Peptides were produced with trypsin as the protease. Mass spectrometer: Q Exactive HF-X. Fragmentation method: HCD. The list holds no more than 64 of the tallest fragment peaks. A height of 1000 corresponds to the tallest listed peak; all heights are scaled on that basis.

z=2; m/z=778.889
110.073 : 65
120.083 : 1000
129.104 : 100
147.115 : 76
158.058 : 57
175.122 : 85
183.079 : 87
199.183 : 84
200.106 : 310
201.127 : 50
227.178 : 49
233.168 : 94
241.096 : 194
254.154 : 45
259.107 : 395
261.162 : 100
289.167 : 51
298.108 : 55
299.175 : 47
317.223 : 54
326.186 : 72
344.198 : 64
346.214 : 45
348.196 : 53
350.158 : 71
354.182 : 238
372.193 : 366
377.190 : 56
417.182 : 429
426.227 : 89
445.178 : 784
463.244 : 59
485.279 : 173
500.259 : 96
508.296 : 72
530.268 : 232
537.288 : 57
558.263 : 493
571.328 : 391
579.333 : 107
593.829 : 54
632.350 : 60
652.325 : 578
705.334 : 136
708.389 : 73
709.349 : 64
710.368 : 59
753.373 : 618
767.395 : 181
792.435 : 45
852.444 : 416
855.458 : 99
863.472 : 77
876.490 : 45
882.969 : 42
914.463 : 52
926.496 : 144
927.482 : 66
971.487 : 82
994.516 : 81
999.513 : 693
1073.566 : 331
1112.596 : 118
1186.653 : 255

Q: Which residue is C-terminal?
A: Arginine, symbol R.

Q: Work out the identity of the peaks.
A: H immonium = 110.073; F immonium = 120.083; y1 = 175.122; internal VT = 201.127; internal FI-CO = 233.168; internal FI = 261.162; y2 = 289.167; b3 = 298.108; internal FVT = 348.196; y6 2+ = 377.190; a4 = 417.182; y3 = 426.227; b4 = 445.178; y8 2+ = 500.259; a5 = 530.268; b5 = 558.263; y5 = 652.325; b6 = 705.334; y6 = 753.373; y7 = 852.444; y8 = 999.513; y9 = 1112.596

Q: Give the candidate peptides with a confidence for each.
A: (-17.03)-QDAFIFVTPEHNR, confident